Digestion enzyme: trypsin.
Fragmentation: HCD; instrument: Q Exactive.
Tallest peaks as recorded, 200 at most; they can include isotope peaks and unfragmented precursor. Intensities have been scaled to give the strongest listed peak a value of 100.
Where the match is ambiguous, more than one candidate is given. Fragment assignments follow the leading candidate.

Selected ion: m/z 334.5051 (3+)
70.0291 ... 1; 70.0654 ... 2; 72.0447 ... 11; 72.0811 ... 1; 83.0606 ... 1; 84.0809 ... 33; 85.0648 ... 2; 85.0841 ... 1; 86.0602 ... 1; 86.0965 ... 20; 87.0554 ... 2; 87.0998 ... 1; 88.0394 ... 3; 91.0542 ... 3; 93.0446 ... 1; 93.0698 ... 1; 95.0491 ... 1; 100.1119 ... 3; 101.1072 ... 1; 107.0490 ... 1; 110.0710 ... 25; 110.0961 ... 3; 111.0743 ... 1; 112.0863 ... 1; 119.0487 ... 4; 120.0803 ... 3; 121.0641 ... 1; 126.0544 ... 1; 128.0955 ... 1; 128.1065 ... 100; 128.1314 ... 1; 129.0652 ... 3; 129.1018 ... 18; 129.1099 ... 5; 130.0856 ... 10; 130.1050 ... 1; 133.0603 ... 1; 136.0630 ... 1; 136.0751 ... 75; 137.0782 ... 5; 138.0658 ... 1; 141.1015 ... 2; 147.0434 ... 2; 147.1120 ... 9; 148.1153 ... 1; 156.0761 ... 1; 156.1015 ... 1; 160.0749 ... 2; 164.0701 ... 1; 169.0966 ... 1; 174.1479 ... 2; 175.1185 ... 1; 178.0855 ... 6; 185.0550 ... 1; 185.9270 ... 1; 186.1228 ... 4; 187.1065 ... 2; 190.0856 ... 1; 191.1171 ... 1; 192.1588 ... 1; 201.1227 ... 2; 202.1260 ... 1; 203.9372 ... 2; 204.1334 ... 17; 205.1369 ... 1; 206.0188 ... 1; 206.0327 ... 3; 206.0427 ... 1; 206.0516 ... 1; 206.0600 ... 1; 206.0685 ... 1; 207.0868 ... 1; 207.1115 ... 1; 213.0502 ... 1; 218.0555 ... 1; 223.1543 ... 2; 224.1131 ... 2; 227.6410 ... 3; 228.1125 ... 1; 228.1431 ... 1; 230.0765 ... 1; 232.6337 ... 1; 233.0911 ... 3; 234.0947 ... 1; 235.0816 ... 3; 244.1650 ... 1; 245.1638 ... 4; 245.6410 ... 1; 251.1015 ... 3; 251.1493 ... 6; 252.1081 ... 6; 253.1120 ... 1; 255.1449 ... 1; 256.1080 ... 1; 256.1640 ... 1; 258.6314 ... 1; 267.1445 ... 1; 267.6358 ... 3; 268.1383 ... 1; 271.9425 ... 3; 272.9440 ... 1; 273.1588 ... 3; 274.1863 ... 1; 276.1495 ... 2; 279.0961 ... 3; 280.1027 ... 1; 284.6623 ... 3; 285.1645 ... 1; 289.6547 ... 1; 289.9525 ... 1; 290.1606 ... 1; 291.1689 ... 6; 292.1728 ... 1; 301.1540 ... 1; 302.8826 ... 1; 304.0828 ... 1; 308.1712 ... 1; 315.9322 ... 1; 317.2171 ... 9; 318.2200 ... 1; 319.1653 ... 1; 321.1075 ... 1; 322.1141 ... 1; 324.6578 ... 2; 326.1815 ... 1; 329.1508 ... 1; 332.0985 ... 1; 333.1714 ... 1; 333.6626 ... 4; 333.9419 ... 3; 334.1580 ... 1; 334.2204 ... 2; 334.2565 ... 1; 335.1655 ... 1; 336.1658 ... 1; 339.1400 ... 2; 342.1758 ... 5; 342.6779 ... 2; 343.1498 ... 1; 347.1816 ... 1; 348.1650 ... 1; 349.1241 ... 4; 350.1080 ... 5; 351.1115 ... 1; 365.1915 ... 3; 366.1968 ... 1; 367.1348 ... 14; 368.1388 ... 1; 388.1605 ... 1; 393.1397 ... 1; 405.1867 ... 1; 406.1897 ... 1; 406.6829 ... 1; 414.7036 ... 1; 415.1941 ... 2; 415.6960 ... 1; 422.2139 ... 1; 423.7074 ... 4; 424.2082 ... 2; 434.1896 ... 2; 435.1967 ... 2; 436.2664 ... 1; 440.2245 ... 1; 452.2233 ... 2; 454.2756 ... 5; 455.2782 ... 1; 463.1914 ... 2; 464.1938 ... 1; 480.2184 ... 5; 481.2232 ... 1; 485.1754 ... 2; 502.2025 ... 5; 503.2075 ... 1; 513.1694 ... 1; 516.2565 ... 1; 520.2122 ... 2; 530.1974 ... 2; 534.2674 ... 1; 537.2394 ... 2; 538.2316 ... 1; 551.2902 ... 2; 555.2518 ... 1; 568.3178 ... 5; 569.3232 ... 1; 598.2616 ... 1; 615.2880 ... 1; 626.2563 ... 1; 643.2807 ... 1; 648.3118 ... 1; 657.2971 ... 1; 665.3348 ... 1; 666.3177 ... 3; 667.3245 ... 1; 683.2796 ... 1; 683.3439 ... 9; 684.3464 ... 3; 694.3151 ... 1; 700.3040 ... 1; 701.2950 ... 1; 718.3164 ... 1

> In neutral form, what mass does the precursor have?
That works out to 1000.493 Da: (m/z − 1.00728) × 3.

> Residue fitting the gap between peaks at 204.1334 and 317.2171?
Measured gap 113.0837 versus residue mass 113.0841: a match to leucine or isoleucine (L/I).

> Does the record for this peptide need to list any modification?
Yes, the peptide carries acetylation on the N-terminus.

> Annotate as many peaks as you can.
147.11 -> y_1 +K, 204.13 -> y_2 +G, 317.22 -> y_3 +L, 454.28 -> y_4 +H, 227.64 -> y_4++, 568.32 -> y_5 +N, 284.66 -> y_5++, 683.34 -> y_6 +D, 342.18 -> y_6++, 423.71 -> y_7++ +Y, 156.10 -> b_1 +[Acetyl]-L, 319.17 -> b_2 +Y, 434.19 -> b_3 +D, 343.15 -> b_5++ +NH, 129.10 -> y_1-H2O, 130.09 -> y_1-NH3, 186.12 -> y_2-H2O, 187.11 -> y_2-NH3, 436.27 -> y_4-H2O, 551.29 -> y_5-NH3, 276.15 -> y_5-NH3++, 665.33 -> y_6-H2O, 666.32 -> y_6-NH3, 414.70 -> y_7-H2O++, 415.19 -> y_7-NH3++, 301.15 -> b_2-H2O, 128.11 -> a_1, 291.17 -> a_2, 223.15 -> internal HL-CO, 224.11 -> internal NH-CO, 230.08 -> internal DN, 251.10 -> internal YD-CO, 251.15 -> internal HL, 252.11 -> internal NH, 279.10 -> internal YD, 308.17 -> internal HLG, 365.19 -> internal NHL, 367.13 -> internal DNH, 393.14 -> internal YDN, 422.21 -> internal NHLG, 480.22 -> internal DNHL, 530.20 -> internal YDNH, 84.08 -> immonium K-NH3, 86.10 -> immonium L/I, 87.06 -> immonium N, 88.04 -> immonium D, 101.11 -> immonium K, 110.07 -> immonium H, 136.08 -> immonium Y, 85.08 -> immonium K-NH3 13C, 87.10 -> immonium L/I 13C, 111.07 -> immonium H 13C, 130.11 -> y_1-H2O 13C, 137.08 -> immonium Y 13C, 148.12 -> y_1 13C, 205.14 -> y_2 13C, 228.14 -> y_4++ 13C, 253.11 -> internal NH 13C, 285.16 -> y_5++ 13C, 292.17 -> a_2 13C, 318.22 -> y_3 13C, 342.68 -> y_6++ 13C, 366.20 -> internal NHL 13C, 368.14 -> internal DNH 13C, 415.70 -> y_7-NH3++ 13C, 424.21 -> y_7++ 13C, 455.28 -> y_4 13C, 481.22 -> internal DNHL 13C, 569.32 -> y_5 13C, 667.32 -> y_6-NH3 13C, 684.35 -> y_6 13C

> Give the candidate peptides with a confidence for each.
[Acetyl]-LYDNHLGK
Confidence: 85%

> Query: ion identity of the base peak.
m/z: 128.1065 | Ion: a_1 | Description: the first residue (L), charge 1+, minus CO

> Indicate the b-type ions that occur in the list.
b1, b2, b3 and b5.